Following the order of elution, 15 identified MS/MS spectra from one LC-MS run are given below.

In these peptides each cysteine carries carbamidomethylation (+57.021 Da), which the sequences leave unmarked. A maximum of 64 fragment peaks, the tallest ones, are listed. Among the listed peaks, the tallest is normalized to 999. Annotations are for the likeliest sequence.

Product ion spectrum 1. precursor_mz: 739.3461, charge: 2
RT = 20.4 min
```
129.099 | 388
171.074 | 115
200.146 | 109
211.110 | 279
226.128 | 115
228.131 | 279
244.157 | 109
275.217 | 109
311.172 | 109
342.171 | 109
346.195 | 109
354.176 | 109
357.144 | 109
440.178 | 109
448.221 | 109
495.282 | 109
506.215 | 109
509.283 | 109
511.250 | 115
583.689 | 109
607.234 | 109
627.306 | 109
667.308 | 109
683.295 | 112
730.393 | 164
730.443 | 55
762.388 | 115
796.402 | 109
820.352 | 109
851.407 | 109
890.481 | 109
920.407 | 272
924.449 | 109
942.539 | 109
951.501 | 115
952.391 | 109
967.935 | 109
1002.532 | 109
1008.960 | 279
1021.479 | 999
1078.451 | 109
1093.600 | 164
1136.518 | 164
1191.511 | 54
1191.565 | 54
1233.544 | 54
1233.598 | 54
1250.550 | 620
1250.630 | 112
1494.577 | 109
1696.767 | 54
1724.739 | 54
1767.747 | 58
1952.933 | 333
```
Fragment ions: 683.295 [y5], 1021.479 [y8 +PQL], 511.250 [y8^2+], 1136.518 [y9 +D], 1250.550 [y10 +N], 228.131 [b2 +VQ], 342.171 [b3 +N], 924.449 [b8], 1233.544 [y10-NH3], 211.110 [b2-NH3], 440.178 [b4-NH3]
Top hit: VQNDPQLESEYR
Probability correct: 90%
Mods: none
Elemental formula: C62H96N18O24
Neutral mass: 1476.678 Da
Residues the ladder does not order: V1-Q2, P5-L7, S9-R12

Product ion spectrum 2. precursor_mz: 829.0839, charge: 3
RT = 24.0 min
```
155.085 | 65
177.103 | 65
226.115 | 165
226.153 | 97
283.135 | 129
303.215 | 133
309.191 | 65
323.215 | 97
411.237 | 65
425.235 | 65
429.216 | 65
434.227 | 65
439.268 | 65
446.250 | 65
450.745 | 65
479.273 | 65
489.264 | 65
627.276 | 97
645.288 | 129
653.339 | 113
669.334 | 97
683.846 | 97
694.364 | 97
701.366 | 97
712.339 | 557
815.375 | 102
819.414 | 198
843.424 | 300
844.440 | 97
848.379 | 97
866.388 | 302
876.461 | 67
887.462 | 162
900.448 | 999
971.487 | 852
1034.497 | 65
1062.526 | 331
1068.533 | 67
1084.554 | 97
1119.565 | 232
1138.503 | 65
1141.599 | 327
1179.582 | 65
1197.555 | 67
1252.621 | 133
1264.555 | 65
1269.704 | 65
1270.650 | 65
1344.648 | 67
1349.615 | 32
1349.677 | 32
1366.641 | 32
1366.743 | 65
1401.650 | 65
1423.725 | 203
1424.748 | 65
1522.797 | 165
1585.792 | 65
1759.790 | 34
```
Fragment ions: 303.215 [y2 +KR], 843.424 [y8], 900.448 [y9 +G], 971.487 [y10 +A], 1084.554 [y11 +L], 1141.599 [y12 +G], 683.846 [y14^2+ +PQ], 1423.725 [y15 +G], 1522.797 [y16 +V], 887.462 [y19^2+ +PGP], 712.339 [b8], 866.388 [b10 +PG], 1062.526 [b12 +PV], 1119.565 [b13 +G], 1344.648 [b15 +PQ], 1401.650 [b16 +G], 1585.792 [b18 +LA], 1252.621 [y13-NH3], 1349.677 [y14-NH3], 283.135 [b7-H2O^2+], 848.379 [b10-H2O], 226.153 [PK internal]
Top hit: GDAGPKGEPGPVGPQGLAGPAGEEGKR
Probability correct: 90%
Mods: none
Elemental formula: C105H169N33O37
Neutral mass: 2484.230 Da
Residues the ladder does not order: G1-E8, P9-G10, P14-Q15, P20-G25, K26-R27

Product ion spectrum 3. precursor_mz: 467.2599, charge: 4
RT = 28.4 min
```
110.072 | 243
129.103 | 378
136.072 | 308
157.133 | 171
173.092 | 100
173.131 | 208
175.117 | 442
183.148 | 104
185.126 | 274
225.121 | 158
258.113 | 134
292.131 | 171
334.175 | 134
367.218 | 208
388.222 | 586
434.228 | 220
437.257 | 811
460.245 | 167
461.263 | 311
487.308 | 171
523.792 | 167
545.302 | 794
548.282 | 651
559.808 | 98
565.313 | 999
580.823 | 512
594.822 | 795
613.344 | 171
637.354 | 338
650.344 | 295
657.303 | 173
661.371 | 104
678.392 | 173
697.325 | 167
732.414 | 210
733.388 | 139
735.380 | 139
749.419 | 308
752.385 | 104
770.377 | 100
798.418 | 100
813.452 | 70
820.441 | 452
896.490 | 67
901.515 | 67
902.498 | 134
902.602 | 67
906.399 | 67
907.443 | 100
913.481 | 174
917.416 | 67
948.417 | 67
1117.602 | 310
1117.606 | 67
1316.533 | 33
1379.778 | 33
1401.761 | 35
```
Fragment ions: 175.117 [y1 +R], 437.257 [y3 +YV], 565.313 [y4 +Q], 678.392 [y5 +L], 749.419 [y6 +A], 661.371 [b6], 523.792 [b10^2+], 1117.602 [b11 +A], 594.822 [b12^2+ +A], 548.282 [y4-NH3], 732.414 [y6-NH3], 110.072 [immonium H]
Top hit: HRGGRPLNTGAALQYVR
Probability correct: 90%
Mods: none
Elemental formula: C80H132N30O22
Neutral mass: 1865.010 Da
Residues the ladder does not order: H1-P6, L7-G10, Y15-V16

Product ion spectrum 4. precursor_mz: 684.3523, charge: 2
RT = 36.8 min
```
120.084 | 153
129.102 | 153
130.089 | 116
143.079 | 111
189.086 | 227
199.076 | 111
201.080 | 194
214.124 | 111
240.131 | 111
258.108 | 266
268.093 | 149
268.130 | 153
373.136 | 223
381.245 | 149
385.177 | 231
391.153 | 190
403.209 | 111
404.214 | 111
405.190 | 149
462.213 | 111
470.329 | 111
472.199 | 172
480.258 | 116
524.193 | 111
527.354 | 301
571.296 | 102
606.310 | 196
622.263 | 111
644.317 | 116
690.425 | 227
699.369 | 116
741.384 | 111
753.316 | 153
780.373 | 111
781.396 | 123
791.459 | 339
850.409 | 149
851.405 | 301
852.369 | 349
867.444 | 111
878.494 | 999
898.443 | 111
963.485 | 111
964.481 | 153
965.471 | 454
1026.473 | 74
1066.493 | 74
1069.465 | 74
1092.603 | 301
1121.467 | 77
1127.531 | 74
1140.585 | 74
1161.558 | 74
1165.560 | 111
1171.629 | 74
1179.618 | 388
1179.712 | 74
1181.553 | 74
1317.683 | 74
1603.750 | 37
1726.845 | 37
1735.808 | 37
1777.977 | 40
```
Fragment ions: 470.329 [y4], 527.354 [y5 +G], 690.425 [y6 +Y], 791.459 [y7 +T], 878.494 [y8 +S], 1092.603 [y10 +DV], 1179.618 [y11 +S], 189.086 [b2 +ST], 391.153 [b4 +SD], 129.102 [y1-H2O], 258.108 [b3-H2O], 373.136 [b4-H2O], 472.199 [b5-H2O], 381.245 [GPIL internal]
Top hit: STSDVSTYGPILK
Probability correct: 99%
Mods: none
Elemental formula: C60H98N14O22
Neutral mass: 1366.690 Da
Residues the ladder does not order: S1-T2, P10-K13

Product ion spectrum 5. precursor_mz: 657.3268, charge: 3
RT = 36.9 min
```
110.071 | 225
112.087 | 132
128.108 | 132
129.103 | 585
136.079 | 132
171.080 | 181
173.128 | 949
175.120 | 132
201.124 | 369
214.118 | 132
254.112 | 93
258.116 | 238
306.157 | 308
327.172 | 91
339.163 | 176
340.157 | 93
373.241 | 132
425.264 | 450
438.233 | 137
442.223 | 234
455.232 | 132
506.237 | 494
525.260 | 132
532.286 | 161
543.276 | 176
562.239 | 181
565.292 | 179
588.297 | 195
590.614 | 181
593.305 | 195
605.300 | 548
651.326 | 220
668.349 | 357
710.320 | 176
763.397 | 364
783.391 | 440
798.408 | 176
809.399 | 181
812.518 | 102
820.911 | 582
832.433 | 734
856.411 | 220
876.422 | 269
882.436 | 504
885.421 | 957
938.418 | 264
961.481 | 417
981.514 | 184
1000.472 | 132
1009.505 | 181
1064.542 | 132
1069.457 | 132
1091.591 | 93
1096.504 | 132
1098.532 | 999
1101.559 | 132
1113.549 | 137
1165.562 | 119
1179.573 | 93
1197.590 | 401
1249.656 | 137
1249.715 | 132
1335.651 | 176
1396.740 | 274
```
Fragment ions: 175.120 [y1 +R], 306.157 [y2 +M], 506.237 [y4 +AE], 605.300 [y5 +V], 832.433 [y7 +QV], 961.481 [y8 +E], 1098.532 [y9 +H], 1197.590 [y10 +V], 1396.740 [y12 +AK], 763.397 [y13^2+ +E], 820.911 [y14^2+ +D], 885.421 [y15^2+ +E], 201.124 [b2 +SL], 1009.505 [b9], 1179.573 [y10-H2O], 876.422 [y15-H2O^2+], 173.128 [a2], 651.326 [precursor-H2O^3+], 110.071 [immonium H], 112.087 [immonium R-NH3]
Top hit: SLEDEAKVHEQVVAEMR
Probability correct: 99%
Mods: none
Elemental formula: C82H136N24O30S
Neutral mass: 1968.959 Da
Residues the ladder does not order: S1-L2, A6-K7, Q11-V12, A14-E15

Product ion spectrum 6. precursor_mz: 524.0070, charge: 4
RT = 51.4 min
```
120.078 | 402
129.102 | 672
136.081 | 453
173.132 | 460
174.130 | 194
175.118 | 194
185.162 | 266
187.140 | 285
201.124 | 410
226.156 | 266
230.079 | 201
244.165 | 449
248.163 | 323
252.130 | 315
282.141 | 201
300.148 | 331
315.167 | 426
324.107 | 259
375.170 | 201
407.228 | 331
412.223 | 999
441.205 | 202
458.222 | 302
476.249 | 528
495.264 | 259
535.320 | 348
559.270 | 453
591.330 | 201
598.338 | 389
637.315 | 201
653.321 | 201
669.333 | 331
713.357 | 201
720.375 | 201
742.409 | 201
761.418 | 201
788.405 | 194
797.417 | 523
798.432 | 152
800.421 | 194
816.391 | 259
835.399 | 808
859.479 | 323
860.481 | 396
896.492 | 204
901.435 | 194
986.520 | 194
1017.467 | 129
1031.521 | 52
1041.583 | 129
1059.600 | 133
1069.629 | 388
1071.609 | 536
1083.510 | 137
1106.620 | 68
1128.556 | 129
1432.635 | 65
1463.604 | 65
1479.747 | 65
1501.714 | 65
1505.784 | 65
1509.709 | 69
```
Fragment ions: 244.165 [y2 +PK], 407.228 [y3 +Y], 669.333 [y5 +DF], 797.417 [y6 +K], 896.492 [y7 +V], 315.167 [b3 +KGE], 412.223 [b4 +P], 129.102 [y1-H2O], 226.156 [y2-H2O], 835.399 [b14-NH3^2+], 375.170 [LTC internal], 120.078 [immonium F]
Top hit: KGEPM[Oxidation]TLTCYVKDFYPK
Probability correct: 90%
Mods: oxidation on M5
Elemental formula: C95H145N21O28S2
Neutral mass: 2091.999 Da
Residues the ladder does not order: K1-E3, M5-Y10, D13-F14, P16-K17

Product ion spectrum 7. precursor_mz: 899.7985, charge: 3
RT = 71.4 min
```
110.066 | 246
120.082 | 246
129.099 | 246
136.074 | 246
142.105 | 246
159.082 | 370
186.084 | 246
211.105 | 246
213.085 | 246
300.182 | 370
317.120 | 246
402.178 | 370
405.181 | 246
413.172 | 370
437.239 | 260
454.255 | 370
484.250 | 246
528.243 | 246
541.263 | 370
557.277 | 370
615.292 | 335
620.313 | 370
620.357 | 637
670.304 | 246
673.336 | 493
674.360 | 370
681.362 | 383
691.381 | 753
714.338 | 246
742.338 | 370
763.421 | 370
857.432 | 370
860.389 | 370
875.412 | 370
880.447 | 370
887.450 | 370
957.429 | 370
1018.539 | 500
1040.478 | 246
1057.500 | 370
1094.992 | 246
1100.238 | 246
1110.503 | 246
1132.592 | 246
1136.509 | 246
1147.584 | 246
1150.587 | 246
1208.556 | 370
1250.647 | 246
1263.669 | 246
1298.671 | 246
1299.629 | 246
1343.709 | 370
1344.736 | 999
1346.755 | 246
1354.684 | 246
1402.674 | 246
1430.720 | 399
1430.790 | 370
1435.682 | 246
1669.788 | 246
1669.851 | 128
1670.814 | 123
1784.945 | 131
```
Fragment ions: 620.357 [y5], 691.381 [y6 +A], 1018.539 [y9 +QQA], 1343.709 [y12 +PEV], 1430.720 [y13 +S], 1669.851 [y16 +PAA], 673.336 [b6], 1354.684 [b13], 674.360 [y6-NH3], 437.239 [y8-NH3^2+], 402.178 [IQC internal], 120.082 [immonium F]
Top hit: SAIIQCINQPAASPEVQQAAVQAFR
Probability correct: 90%
Mods: only the fixed ones
Elemental formula: C116H189N35O37S
Protein match: Apolipoprotein B-100-like (LOC109112646, A0A9R0BGJ3)
Neutral mass: 2696.374 Da
Residues the ladder does not order: S1-C6, I7-Q9, P10-A12, P14-V16, Q17-A19, V21-R25

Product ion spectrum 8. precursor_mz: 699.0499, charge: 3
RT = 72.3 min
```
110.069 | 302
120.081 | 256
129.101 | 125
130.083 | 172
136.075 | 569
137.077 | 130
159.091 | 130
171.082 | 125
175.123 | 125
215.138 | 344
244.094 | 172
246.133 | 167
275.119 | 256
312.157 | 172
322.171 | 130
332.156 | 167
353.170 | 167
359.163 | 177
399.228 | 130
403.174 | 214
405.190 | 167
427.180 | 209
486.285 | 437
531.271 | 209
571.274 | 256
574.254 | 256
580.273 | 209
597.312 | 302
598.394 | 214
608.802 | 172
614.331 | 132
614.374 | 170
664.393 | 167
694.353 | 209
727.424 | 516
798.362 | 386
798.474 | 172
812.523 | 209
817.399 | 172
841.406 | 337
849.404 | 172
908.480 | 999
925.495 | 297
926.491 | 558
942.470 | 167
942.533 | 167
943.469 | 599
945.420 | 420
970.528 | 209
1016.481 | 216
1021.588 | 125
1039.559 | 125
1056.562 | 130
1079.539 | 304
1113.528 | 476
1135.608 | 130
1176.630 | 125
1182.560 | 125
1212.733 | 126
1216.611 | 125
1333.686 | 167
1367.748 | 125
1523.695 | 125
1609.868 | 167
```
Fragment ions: 486.285 [y4], 727.424 [y6 +LQ], 942.533 [y8 +SQ], 1056.562 [y9 +N], 926.491 [b8], 1039.559 [b9 +L], 1609.868 [b14], 129.101 [y1-H2O], 130.083 [y1-NH3], 597.312 [y5-NH3], 925.495 [y8-NH3], 908.480 [b8-H2O], 1021.588 [b9-H2O], 1135.608 [b10-H2O], 215.138 [a2]
Top hit: ELIGRLEDLNSQLQPLEK
Probability correct: 90%
Mods: none
Elemental formula: C91H155N25O31
Neutral mass: 2094.128 Da
Residues the ladder does not order: E1-D8, S11-Q12, L13-Q14, P15-K18

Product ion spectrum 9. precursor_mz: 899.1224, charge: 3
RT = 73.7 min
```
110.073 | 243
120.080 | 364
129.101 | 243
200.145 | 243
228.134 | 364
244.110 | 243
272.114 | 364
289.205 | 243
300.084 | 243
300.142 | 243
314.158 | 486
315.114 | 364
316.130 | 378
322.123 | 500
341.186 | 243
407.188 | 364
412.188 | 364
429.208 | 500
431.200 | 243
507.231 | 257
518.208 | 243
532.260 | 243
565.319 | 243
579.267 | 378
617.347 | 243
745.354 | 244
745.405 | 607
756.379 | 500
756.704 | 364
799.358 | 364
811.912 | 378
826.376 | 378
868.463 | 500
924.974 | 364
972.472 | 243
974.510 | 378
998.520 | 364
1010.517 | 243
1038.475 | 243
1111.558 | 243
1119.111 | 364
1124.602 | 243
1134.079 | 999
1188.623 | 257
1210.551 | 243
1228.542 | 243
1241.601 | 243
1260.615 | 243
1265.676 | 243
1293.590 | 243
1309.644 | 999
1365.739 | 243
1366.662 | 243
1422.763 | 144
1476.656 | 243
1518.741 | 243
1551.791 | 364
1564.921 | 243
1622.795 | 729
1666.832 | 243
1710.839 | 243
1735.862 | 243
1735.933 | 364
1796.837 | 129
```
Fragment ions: 745.405 [y7], 1010.517 [y9 +HQ], 1309.644 [y12 +GQN], 1551.791 [y14 +EI], 1622.795 [y15 +A], 811.912 [y15^2+], 868.463 [y16^2+ +I], 998.520 [y18^2+ +FI], 228.134 [b3 +IGG], 129.101 [y1-H2O], 110.073 [immonium H], 120.080 [immonium F]
Top hit: IGGTNPCFIIAEIGQNHQGDIEIAK
Probability correct: 90%
Mods: only the fixed ones
Elemental formula: C117H187N33O38S
Neutral mass: 2694.345 Da
Residues the ladder does not order: I1-G3, T4-C7, F8-I9, E12-I13, G14-N16, H17-Q18, G19-K25

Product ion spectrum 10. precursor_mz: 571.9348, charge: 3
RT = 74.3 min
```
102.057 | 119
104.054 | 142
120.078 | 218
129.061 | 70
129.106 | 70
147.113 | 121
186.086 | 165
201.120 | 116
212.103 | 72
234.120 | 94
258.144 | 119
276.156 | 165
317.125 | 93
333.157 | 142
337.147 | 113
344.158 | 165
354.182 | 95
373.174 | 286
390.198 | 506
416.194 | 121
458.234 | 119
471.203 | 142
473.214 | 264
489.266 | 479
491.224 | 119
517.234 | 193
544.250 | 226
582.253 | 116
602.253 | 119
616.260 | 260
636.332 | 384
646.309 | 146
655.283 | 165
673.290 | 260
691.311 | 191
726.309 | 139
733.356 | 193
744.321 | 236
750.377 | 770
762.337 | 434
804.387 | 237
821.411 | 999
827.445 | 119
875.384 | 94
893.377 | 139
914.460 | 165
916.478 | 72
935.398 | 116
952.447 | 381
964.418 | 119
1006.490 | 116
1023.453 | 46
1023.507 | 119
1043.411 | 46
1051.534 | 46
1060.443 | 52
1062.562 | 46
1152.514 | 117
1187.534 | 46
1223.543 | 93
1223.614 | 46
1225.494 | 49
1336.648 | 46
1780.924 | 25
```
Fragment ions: 147.113 [y1 +K], 276.156 [y2 +E], 390.198 [y3 +N], 489.266 [y4 +V], 636.332 [y5 +F], 750.377 [y6 +N], 821.411 [y7 +A], 952.447 [y8 +M], 1023.507 [y9 +A], 1152.514 [y10 +E], 344.158 [b5], 491.224 [b6 +F], 691.311 [b8 +AE], 762.337 [b9 +A], 893.377 [b10 +M], 964.418 [b11 +A], 258.144 [y2-H2O], 373.174 [y3-NH3], 733.356 [y6-NH3], 804.387 [y7-NH3], 473.214 [b6-H2O], 544.250 [b7-H2O], 673.290 [b8-H2O], 744.321 [b9-H2O], 875.384 [b10-H2O], 1060.443 [b12-H2O], 186.086 [AN internal], 317.125 [MAN internal], 333.157 [ANF internal], 104.054 [immonium M], 120.078 [immonium F]
Top hit: AGAGSFAEAMANFVNEK
Probability correct: 99%
Mods: none
Elemental formula: C74H112N20O25S
Neutral mass: 1712.783 Da
Residues the ladder does not order: A1-S5

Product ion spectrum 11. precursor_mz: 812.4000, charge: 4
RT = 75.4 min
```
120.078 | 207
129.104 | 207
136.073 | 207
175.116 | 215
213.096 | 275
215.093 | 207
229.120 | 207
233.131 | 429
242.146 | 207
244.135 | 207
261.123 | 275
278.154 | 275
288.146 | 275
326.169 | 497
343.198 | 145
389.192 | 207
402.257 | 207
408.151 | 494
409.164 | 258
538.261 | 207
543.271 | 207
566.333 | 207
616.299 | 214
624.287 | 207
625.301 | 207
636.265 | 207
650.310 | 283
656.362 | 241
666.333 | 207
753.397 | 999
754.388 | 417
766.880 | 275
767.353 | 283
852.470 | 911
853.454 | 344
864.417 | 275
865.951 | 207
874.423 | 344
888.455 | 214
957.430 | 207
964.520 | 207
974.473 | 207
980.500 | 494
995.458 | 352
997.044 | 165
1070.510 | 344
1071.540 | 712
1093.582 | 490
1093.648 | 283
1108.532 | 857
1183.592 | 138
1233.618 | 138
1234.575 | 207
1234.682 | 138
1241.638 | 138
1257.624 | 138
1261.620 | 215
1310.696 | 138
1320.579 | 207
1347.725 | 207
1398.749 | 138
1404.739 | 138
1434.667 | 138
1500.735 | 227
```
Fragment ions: 175.116 [y1 +R], 753.397 [y6], 852.470 [y7 +V], 980.500 [y8 +Q], 1093.582 [y9 +I], 1500.735 [y12 +PYM[Oxidation]], 1183.592 [y21^2+], 1108.532 [b11], 1320.579 [b13 +PD], 766.880 [b15^2+ +LV], 326.169 [LPD internal], 408.151 [PYM[Oxidation] internal], 136.073 [immonium Y]
Top hit: STPTHHGYGGLPDLVVDPYM[Oxidation]IQVSTYVQR
Probability correct: 90%
Mods: oxidation on M20
Elemental formula: C145H220N38O45S
Neutral mass: 3245.571 Da
Residues the ladder does not order: S1-Y8, G9-L11, P12-D13, L14-V15, V16-D17, P18-M20, S24-Q28

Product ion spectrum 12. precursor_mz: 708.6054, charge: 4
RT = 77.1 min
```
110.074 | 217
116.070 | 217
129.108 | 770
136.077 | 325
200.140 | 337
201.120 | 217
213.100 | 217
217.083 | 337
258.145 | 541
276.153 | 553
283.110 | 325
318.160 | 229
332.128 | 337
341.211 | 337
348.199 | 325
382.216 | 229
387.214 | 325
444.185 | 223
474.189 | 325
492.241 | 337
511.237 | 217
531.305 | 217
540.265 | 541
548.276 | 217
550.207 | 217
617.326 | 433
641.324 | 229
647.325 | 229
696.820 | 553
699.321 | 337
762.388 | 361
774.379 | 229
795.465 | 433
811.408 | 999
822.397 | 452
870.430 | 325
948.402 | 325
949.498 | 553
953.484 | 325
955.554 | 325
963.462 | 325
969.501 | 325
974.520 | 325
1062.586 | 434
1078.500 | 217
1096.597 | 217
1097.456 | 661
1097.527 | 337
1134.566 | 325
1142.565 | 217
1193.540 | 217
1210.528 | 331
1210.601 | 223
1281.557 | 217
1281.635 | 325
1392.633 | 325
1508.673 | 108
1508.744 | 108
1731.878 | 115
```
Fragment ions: 276.153 [y2 +EK], 822.397 [y6], 1097.456 [y8 +CD], 1210.528 [y9 +L], 1281.557 [y10 +A], 1508.744 [y12 +VQ], 811.408 [y13^2+ +L], 492.241 [b9^2+], 1097.527 [b10 +N], 1210.601 [b11 +I], 258.145 [y2-H2O], 1193.540 [y9-NH3], 1392.633 [y11-NH3], 696.820 [y11-NH3^2+], 540.265 [b10-H2O^2+]
Top hit: NPDEKITGQNILVQALCDFRQDEK
Probability correct: 90%
Mods: only the fixed ones
Elemental formula: C120H195N35O42S
Neutral mass: 2830.392 Da
Residues the ladder does not order: N1-Q9, V13-Q14, C17-D18, F19-D22, E23-K24

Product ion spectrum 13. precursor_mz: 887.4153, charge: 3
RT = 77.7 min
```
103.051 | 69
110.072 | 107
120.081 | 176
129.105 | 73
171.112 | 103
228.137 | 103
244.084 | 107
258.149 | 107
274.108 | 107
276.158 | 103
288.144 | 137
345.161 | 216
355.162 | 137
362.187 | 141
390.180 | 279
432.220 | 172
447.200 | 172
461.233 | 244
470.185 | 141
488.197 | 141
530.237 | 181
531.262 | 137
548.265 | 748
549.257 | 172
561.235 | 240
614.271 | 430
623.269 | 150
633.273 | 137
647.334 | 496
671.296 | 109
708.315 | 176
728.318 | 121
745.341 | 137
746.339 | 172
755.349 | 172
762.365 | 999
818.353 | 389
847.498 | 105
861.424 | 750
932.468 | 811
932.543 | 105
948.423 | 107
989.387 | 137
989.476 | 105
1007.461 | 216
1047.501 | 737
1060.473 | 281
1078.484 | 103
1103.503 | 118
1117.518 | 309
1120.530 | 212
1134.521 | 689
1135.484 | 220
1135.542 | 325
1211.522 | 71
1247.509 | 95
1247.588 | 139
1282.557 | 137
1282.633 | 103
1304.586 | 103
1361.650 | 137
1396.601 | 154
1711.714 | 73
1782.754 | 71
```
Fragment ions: 276.158 [y2 +EK], 461.233 [y4 +AN], 548.265 [y5 +S], 647.334 [y6 +V], 762.365 [y7 +D], 861.424 [y8 +V], 932.468 [y9 +A], 1047.501 [y10 +D], 1134.521 [y11 +S], 1247.588 [y12 +L], 1361.650 [y13 +N], 258.149 [y2-H2O], 745.341 [y7-NH3], 746.339 [y14-NH3^2+], 1396.601 [b17-NH3], 1711.714 [b20-NH3], 1782.754 [b21-NH3], 171.112 [AV internal], 432.220 [GFNL internal], 120.081 [immonium F]
Top hit: SFSAGGGAGFGAGAGFNLSDAVDVSANEK
Probability correct: 90%
Mods: none
Elemental formula: C114H170N32O42
Protein match: Keratin, type I cytoskeletal 13 isoform X3 (LOC109065099, A0A9R0AJZ4)
Neutral mass: 2659.224 Da
Residues the ladder does not order: S1-F16, A26-N27, E28-K29

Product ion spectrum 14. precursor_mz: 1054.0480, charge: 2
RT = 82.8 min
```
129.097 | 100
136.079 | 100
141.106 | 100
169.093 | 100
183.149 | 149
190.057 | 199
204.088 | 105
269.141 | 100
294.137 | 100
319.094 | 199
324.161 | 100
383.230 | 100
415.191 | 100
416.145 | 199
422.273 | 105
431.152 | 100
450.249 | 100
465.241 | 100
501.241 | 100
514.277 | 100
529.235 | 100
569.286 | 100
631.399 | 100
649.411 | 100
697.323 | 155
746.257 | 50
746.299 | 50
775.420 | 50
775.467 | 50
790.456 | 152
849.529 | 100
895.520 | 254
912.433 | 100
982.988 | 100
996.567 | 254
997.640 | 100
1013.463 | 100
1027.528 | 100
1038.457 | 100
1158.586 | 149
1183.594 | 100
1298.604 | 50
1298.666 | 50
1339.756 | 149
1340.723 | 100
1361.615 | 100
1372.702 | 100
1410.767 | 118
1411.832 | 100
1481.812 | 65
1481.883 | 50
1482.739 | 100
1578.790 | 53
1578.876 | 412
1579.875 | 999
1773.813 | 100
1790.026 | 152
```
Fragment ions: 422.273 [y3 +FKK], 649.411 [y5 +NL], 849.529 [y7 +SL], 1339.756 [y11], 1410.767 [y12 +A], 1481.812 [y13 +A], 1578.876 [y14 +P], 190.057 [b1 +[Acetyl]-M[Oxidation]], 319.094 [b2 +E], 416.145 [b3 +P], 529.235 [b4 +L], 697.323 [b6 +PA], 501.241 [a4], 415.191 [ANTQ internal]
Top hit: [Acetyl]-M[Oxidation]EPLPAANTQFSLNLFKK
Probability correct: 99%
Mods: acetylation on the N-terminus and oxidation on M1
Elemental formula: C96H151N23O28S
Neutral mass: 2106.081 Da
Residues the ladder does not order: N8-F11, S12-L13, N14-L15, F16-K18

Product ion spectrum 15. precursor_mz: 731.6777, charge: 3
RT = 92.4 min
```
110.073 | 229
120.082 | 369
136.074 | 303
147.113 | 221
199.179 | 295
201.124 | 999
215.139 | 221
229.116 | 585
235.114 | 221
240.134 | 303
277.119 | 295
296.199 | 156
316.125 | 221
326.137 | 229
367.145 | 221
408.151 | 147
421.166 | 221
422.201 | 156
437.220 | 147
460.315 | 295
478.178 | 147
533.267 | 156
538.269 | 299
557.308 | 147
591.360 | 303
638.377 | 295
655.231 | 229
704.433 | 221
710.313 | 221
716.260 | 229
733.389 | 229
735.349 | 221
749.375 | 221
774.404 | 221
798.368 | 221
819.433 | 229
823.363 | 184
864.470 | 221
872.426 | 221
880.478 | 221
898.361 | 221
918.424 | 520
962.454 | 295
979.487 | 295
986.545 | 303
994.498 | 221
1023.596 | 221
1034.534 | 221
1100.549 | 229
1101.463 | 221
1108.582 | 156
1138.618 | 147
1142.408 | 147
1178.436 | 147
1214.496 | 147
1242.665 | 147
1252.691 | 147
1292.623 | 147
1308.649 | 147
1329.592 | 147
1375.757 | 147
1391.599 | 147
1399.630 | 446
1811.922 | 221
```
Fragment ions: 147.113 [y1 +K], 460.315 [y4 +TLV], 591.360 [y5 +M], 704.433 [y6 +L], 864.470 [y7 +C], 979.487 [y8 +D], 918.424 [y16^2+], 229.116 [b2 +DL], 962.454 [y8-NH3], 201.124 [a2], 110.073 [immonium H], 120.082 [immonium F]
Top hit: DLEGELHGSFEDCLMTLVK
Probability correct: 90%
Mods: only the fixed ones
Elemental formula: C94H149N23O33S2
Neutral mass: 2192.011 Da
Residues the ladder does not order: D1-L2, G4-E11, T16-V18

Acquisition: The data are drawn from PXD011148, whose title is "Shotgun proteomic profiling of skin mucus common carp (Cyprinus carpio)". The biological source of the sample is Cyprinus carpio. Conditions of this sample: material: skin mucus; treatment: non-exposed control; group: non-exposed control. Proteolysis was carried out with trypsin. Mass spectrometer used: TripleTOF 5600.